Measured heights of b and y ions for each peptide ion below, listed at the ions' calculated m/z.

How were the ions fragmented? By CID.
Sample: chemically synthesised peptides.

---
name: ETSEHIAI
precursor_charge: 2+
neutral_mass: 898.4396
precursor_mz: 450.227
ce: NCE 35
Mz: [132.102,203.139,231.098,316.223,318.130,335.182,349.161,384.680,385.706,582.325,584.231,669.357,697.315,768.352,770.404]
abundance: [16.0,38.0,45.0,5.0,3.0,4.0,4.0,47.0,3.0,3.0,4.0,100.0,16.0,78.0,2.0]
ann: ["y1","y2","b2","y3","b3","y6²⁺","b6²⁺","b7²⁺","y7²⁺","y5","b5","y6","b6","b7","y7"]

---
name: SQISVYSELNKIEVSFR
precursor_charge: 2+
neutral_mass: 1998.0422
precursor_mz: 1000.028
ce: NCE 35
Mz: [322.187,329.182,409.219,416.214,508.288,515.282,553.322,617.843,637.330,661.359,678.346,742.891,750.414,765.378,792.425,835.941,839.438,878.509,892.483,894.420,912.973,956.512,992.552,1007.504,1105.636,1121.547,1234.679,1249.642,1321.711,1362.726,1484.774,1491.769,1583.843,1590.837,1670.875,1677.869,1783.959,1824.938]
abundance: [2.0,4.0,18.0,3.0,28.0,4.0,2.0,3.0,49.0,7.0,7.0,18.0,39.0,3.0,13.0,50.0,2.0,22.0,27.0,12.0,3.0,9.0,29.0,3.0,38.0,3.0,28.0,4.0,76.0,23.0,100.0,19.0,13.0,15.0,19.0,2.0,4.0,3.0]
ann: ["y2","b3","y3","b4","y4","b5","y9²⁺","y10²⁺","y5","y11²⁺","b6","y12²⁺","y6","b7","y13²⁺","y14²⁺","b15²⁺","y7","y15²⁺","b8","b16²⁺","y16²⁺","y8","b9","y9","b10","y10","b11","y11","b12","y12","b13","y13","b14","y14","b15","y15","b16"]

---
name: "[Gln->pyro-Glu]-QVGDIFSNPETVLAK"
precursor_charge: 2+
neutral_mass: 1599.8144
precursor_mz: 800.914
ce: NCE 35
Mz: [331.234,383.156,430.302,496.240,531.350,609.840,643.309,660.393,667.354,695.864,730.341,745.398,757.445,844.384,871.488,941.436,958.520,1070.479,1105.589,1171.527,1218.673,1270.595,1383.679,1454.716]
abundance: [15.0,28.0,5.0,65.0,4.0,6.0,68.0,2.0,1.0,5.0,17.0,1.0,86.0,6.0,38.0,5.0,100.0,2.0,72.0,3.0,3.0,4.0,9.0,7.0]
ann: ["y3","b4","y4","b5","y5","y11²⁺","b6","y6","y12²⁺","y13²⁺","b7","y14²⁺","y7","b8","y8","b9","y9","b10","y10","b11","y11","b12","b13","b14"]

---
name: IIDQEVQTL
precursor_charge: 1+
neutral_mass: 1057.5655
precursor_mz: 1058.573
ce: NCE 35
Mz: [342.202,361.208,470.261,589.319,599.304,698.372,717.378,826.430,832.405,927.478,945.489]
abundance: [4.0,1.0,6.0,2.0,30.0,80.0,4.0,83.0,8.0,100.0,2.0]
ann: ["b3","y3","b4","y5","b5","b6","y6","b7","y7","b8","y8"]

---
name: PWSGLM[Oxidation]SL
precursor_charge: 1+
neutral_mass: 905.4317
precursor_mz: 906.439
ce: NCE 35
Mz: [284.139,366.169,371.171,428.193,479.253,536.275,541.277,623.307,688.312,775.344,809.386]
abundance: [16.0,18.7,24.0,21.3,6.7,8.0,100.0,78.7,92.0,48.0,24.0]
ann: ["b2","y3","b3","b4","y4","y5","b5","y6","b6","b7","y7"]

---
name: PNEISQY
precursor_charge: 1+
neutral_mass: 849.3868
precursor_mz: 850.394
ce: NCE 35
Mz: [310.140,341.146,397.172,454.230,510.256,541.262,639.298,669.320,753.341]
abundance: [3.0,59.0,6.0,100.0,7.0,33.0,6.0,80.0,3.0]
ann: ["y2","b3","y3","b4","y4","b5","y5","b6","y6"]